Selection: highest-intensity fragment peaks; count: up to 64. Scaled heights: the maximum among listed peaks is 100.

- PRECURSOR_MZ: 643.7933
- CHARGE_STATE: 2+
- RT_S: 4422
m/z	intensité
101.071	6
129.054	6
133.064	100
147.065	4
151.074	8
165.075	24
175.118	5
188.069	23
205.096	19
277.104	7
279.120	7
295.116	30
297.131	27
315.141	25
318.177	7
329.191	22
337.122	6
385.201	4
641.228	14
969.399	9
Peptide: HDWSDISQLW (strong, 90%)
Mods: none | Chemical formula: C59H79N15O18 | Monoisotopic mass: 1285.5728 Da | Precursor error: -0.5 ppm | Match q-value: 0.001 | Protein match: Oxysterol-binding protein homolog 3 (OSH3, P38713) | Residues: 987-996 | Stretches of unproven order: H1-D5, I6-Q8
Assigned peaks: imm Q at 101.071; y1 at 205.096; y2 at 318.177; b5 at 641.228; b8 at 969.399

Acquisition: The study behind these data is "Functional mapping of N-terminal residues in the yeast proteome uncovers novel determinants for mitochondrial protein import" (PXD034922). The biological source of the sample is Saccharomyces cerevisiae. Recorded for this sample: strain: BY4741; material: cells; genotype: NAT3-protein A tagged; treatment: bait Nat3p (NatB); extract: IgG affinity purification of translating ribosomes (sel-TRAP). The proteins underwent trypsin digestion. Note that the data were acquired on Q Exactive with HCD fragmentation.